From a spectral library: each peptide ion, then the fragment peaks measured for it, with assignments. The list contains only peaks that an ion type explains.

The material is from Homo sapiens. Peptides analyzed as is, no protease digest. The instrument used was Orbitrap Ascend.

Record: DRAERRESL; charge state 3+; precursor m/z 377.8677
132.1021,18 (y1)
255.1092,26 (b2-NH3)
371.8645,18 (prec-H2O^3)
472.2159,30 (b4)
500.2720,23 (y8-NH3^2)
500.7447,17 (b8^2)
660.3825,40 (y5)
767.3910,21 (b6-NH3)
784.4177,38 (b6)
860.4595,86 (y7)
885.4657,125 (a7)
896.4344,85 (b7-NH3)
913.4592,75 (b7)
983.4655,104 (b8-NH3)
1016.5600,200 (y8)
1131.5874,999 (prec)
Chance of being right: 99%

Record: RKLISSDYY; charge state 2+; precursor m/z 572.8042
136.0759,692 (imm Y)
173.1291,33 (internal IS-CO)
182.0816,396 (y1)
201.1247,25 (internal IS)
251.1036,70 (internal DY-CO)
279.0984,106 (internal DY)
345.1455,180 (y2)
391.7300,38 (b7-H2O^2)
398.2877,27 (b3)
473.2621,57 (b8-H2O^2)
483.3761,29 (a4)
511.3699,165 (b4)
598.4025,58 (b5)
783.4414,47 (b7-NH3)
800.4643,999 (b7)
935.5316,524 (a8)
963.5243,502 (b8)
1144.5986,872 (prec)
Chance of being right: 99%

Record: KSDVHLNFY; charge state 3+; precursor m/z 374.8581
110.0714,170 (imm H)
120.0809,880 (imm F)
136.0759,999 (imm Y)
166.0865,169 (b3^2)
182.0815,172 (y1)
314.1351,34 (b3-NH3)
331.1621,45 (b3)
340.6905,46 (b6^2)
350.2193,28 (internal VHL)
365.1938,32 (internal HLN)
430.2304,46 (b4)
439.1950,79 (internal SDVH)
539.2955,41 (a5)
550.2662,174 (b5-NH3)
567.2889,428 (b5)
652.3761,28 (a6)
680.3740,45 (b6)
777.3934,291 (b7-NH3)
794.4181,247 (b7)
Chance of being right: 99%